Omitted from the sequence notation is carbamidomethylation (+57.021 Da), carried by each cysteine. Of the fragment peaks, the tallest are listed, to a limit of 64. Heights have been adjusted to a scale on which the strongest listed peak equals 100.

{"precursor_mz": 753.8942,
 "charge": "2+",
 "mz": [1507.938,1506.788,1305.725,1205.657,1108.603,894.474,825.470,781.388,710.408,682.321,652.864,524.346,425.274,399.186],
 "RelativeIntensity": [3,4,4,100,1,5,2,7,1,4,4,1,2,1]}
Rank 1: DSVPK(hib)LVADFMAK
Estimated confidence: 90%
Next best: none
Modifications: hydroxyisobutyrylation on K5 | Molecular formula: C68H111N15O21S | Calculated mass: 1505.7800 Da | Precursor error: -4.1 ppm | Explained intensity: 95% | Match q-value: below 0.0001 | Protein's organism: Mus musculus | Neutral mass: 1505.774 Da
Annotation:
m/z 399.19: b4
m/z 425.27: int(PK(hib)L)
m/z 524.35: int(VPK(hib)L)
m/z 652.86: y11++
m/z 682.32: y6
m/z 710.41: int(PK(hib)LVAD)
m/z 781.39: y7
m/z 825.47: b7
m/z 894.47: y8
m/z 1108.60: y9
m/z 1205.66: y10
m/z 1506.79: parent

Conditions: The sample is from Mus musculus. Conditions of this sample: material: kidney. Protease used: trypsin. Data acquired on timsTOF Pro. Note that fragments of known charge are reported as if singly charged.